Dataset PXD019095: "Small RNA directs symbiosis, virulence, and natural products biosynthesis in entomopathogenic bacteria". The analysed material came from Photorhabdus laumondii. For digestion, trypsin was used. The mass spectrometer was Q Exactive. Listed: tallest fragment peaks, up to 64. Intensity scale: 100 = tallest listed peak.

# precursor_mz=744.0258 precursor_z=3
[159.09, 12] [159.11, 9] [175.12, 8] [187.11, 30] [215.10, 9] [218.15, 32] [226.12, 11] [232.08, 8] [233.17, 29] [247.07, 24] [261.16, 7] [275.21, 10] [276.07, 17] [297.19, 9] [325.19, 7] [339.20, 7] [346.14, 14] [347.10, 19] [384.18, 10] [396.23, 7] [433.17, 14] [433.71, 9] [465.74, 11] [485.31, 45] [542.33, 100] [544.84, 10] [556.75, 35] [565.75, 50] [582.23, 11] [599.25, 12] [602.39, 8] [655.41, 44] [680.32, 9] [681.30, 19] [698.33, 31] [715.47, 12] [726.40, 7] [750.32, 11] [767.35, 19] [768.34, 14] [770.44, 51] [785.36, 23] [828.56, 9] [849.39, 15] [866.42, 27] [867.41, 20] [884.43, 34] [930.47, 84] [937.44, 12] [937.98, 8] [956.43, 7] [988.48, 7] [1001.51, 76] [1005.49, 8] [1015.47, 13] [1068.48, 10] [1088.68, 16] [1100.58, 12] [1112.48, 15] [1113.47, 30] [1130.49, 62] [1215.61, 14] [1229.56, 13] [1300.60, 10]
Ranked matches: {"QFDHAVSVMDVAC[Carbamidomethyl]DIGPGLAK": "99%"}
PTMs: carbamidomethylation on C13; Molecular formula: C96H152N26O31S2; Calculated mass: 2229.0558 Da; Explained intensity: 82%; Species: Photorhabdus laumondii; Observed mass: 2229.056 Da; Order not shown by the fragments: Q1-A5, P17-L19, A20-K21
Peak labels: 159.11: internal VS-CO, 187.11: internal VS, 215.10: internal DV, 218.15: y2, 232.08: internal AC[Carbamidomethyl], 247.07: internal MD, 276.07: internal C[Carbamidomethyl]D, 325.19: internal IGPG, 339.20: internal PGLA, 346.14: internal VMD, 347.10: internal AC[Carbamidomethyl]D, 384.18: b7-H2O++, 433.17: internal SVMD, 433.71: b8-H2O++, 465.74: y9++, 485.31: y5, 542.33: y6, 556.75: b10-H2O++, 565.75: b10++, 582.23: b5-NH3, 599.25: b5, 655.41: y7, 680.32: b6-H2O, 681.30: b6-NH3, 698.33: b6, 767.35: b7-H2O, 768.34: b7-NH3, 770.44: y8, 785.36: b7, 866.42: b8-H2O, 867.41: b8-NH3, 884.43: b8, 930.47: y9, 1001.51: y10, 1015.47: b9, 1100.58: y11, 1112.48: b10-H2O, 1113.47: b10-NH3, 1130.49: b10, 1215.61: y12, 1229.56: b11, 1300.60: b12